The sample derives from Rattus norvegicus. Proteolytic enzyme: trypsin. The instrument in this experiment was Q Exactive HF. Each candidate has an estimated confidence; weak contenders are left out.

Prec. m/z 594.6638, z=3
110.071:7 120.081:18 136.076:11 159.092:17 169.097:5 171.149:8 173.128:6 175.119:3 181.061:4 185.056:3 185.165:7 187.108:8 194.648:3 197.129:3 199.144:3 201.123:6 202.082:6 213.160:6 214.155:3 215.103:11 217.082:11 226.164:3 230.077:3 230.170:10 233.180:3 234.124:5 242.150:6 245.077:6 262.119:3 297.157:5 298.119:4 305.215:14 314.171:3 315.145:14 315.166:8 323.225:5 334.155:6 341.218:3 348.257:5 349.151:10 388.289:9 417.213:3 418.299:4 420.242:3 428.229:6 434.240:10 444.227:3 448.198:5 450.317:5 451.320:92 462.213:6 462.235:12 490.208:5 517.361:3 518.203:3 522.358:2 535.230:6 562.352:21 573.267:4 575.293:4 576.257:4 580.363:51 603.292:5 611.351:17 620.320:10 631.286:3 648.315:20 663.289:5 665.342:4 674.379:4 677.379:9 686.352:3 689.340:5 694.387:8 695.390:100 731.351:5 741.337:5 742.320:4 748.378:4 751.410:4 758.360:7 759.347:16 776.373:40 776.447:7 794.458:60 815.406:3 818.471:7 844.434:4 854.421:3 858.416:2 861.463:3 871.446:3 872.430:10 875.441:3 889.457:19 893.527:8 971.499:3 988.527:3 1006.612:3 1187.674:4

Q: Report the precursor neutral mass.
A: 1780.970 Da [(m/z − 1.00728) × 3].

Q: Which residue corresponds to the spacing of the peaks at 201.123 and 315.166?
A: The step is 114.043; asparagine (N) has residue mass 114.043 and matches it.

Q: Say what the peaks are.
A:
451.320,y1
226.164,y1(2+)
580.363,y2
695.390,y3
794.458,y4
893.527,y5
1006.612,y6
201.123,b2
315.166,b3
462.235,b4
648.315,b5
776.373,b6
889.457,b7
988.527,b8
562.352,y2-H2O
677.379,y3-H2O
776.447,y4-H2O
297.157,b3-H2O
444.227,b4-H2O
631.286,b5-NH3
758.360,b6-H2O
759.347,b6-NH3
871.446,b7-H2O
872.430,b7-NH3
971.499,b8-NH3
173.128,a2
434.240,a4
620.320,a5
748.378,a6
861.463,a7
171.149,internal VV-CO
185.165,internal LV-CO
187.108,internal VD-CO
199.144,internal VV
202.082,internal SN
213.160,internal LV
214.155,internal QL-CO
215.103,internal VD
217.082,internal DE-CO
234.124,internal NF-CO
242.150,internal QL
245.077,internal DE
262.119,internal NF
314.171,internal VVD
315.145,internal WQ
334.155,internal FW
341.218,internal QLV
349.151,internal SNF
428.229,internal WQL
448.198,internal NFW
462.213,internal FWQ
535.230,internal SNFW
576.257,internal NFWQ
120.081,F immonium
159.092,W immonium
305.215,intact tag

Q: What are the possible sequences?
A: LSNFWQLVVDEK[+304.2071] (near certain, 99%)